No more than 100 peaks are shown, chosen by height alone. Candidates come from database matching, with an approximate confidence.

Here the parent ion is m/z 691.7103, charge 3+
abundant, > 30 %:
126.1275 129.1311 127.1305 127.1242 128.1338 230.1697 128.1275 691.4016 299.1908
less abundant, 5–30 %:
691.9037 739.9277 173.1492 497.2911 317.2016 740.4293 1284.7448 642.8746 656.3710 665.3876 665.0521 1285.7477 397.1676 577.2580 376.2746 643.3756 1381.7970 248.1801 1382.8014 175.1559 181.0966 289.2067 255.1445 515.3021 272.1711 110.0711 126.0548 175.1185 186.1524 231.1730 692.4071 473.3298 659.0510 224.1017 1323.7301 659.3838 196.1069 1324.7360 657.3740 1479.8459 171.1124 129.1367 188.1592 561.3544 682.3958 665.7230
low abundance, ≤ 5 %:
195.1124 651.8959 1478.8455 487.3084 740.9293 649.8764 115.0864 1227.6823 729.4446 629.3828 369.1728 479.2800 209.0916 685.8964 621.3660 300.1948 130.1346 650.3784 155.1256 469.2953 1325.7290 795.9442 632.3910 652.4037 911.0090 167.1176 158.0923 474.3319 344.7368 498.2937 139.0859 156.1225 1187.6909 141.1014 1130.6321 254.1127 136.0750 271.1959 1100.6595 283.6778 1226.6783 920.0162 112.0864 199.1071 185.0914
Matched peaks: y1 +R 175.1185, y2 +P 272.1711, y6 656.3710, y8 +SK[TMT6plex] 1100.6595, y9 +S 1187.6909, y10 +P 1284.7448, y10 2+ 642.8746, y11 +P 1381.7970, y12 +P 1478.8455, y12 2+ 739.9277, b1 +[TMT6plex]-S[Phospho] 397.1676, y1-NH3 158.0923, y2-NH3 255.1445, y11-H2O 2+ 682.3958, b3-H3PO4 497.2911, b3-H2O 577.2580, b12-H3PO4 2+ 795.9442, a1 369.1728, precursor-H3PO4 3+ 659.0510, internal PSSK[TMT6plex] 629.3828, Imm-R-NH3 112.0864, cleaved tag 230.1697, tag reporter 126.1275, tag reporter 127.1242, tag reporter 127.1305, tag reporter 128.1275, tag reporter 128.1338, tag reporter 129.1311, tag reporter 129.1367, tag reporter 130.1346, cleaved tag 13C 231.1730, b3-H3PO4 13C 498.2937, y10 2+ 13C 643.3756, y6 13C 657.3740, precursor-H3PO4 3+ 13C 659.3838, y12 2+ 13C 740.4293, y12 2+ 13C2 740.9293, y10 13C 1285.7477, y11 13C 1382.8014, y12 13C 1479.8459
First choice: [TMT6plex]-S[Phospho]PTPPPSSK[TMT6plex]PSSIPR
Confidence: 95%
Close rivals: none
Calculated mass: 2072.1073 Da; Error: +0.9 ppm; Intensity explained: 66%; Cleavages seen: 9 of 14; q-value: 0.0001; Protein: Transcription factor SPT20 homolog (SUPT20H, Q8NEM7); Taxon: Homo sapiens; Order taken from the database: P2-T3, S8-K9, P10-I13

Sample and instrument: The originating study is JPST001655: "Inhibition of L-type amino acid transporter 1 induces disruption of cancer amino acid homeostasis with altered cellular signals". Species sampled: Homo sapiens. Conditions of this sample: material: biliary tract cancer cells; strain: KKU-100; time: 15 min; extract: Fe(III)-IMAC phosphopeptide enrichment. Digestion of the proteins employed trypsin. The mass spectrometer was Q Exactive.